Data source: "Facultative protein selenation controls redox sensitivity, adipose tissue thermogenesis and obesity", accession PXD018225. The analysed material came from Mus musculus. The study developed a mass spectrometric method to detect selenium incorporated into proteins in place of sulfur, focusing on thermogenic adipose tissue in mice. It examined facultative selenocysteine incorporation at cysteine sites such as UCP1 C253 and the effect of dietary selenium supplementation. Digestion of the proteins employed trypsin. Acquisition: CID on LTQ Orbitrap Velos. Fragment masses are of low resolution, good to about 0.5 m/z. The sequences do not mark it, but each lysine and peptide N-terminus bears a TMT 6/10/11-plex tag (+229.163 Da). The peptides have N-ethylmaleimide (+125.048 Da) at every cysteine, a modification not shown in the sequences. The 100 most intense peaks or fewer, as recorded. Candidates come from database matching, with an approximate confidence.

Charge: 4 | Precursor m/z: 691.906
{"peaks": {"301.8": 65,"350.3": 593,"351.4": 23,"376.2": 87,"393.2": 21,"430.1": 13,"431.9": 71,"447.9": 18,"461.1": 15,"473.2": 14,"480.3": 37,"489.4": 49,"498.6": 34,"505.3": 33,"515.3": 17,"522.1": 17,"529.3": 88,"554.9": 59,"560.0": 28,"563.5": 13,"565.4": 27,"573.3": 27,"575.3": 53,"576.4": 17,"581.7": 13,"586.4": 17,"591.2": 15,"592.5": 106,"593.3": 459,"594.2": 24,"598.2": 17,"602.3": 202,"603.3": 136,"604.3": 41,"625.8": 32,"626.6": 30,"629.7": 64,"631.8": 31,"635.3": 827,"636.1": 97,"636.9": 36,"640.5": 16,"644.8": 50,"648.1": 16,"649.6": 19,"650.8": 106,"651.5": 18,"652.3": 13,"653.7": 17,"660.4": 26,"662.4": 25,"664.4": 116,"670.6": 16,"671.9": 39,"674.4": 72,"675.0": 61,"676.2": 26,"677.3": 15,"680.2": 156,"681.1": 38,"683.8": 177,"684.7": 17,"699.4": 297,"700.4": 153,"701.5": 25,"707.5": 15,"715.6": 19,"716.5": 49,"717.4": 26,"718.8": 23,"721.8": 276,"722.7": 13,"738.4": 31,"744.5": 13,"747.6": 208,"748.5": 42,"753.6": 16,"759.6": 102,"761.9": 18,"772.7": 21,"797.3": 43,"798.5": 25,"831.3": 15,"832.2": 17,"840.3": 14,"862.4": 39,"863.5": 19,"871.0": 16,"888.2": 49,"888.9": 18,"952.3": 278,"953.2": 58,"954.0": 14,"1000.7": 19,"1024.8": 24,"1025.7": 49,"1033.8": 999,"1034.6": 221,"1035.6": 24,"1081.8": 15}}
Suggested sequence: GLDHLEEKIPALQYPPEK [secure, 99%]
Modifications: only the fixed ones
Monoisotopic mass: 2763.5780 Da
Protein's organism: Mus musculus
Measured neutral mass: 2763.595 Da
Stretches of unproven order: G1-I9, P10-L12
What each peak is:
376.2,y1
505.3,y2
602.3,y3
699.4,y4
350.3,y4²⁺
862.4,y5
747.6,b9²⁺
888.2,b12²⁺
592.5,b12³⁺
952.3,b13²⁺
635.3,b13³⁺
1033.8,b14²⁺
721.8,b15³⁺
700.4,y4+i
863.5,y5+i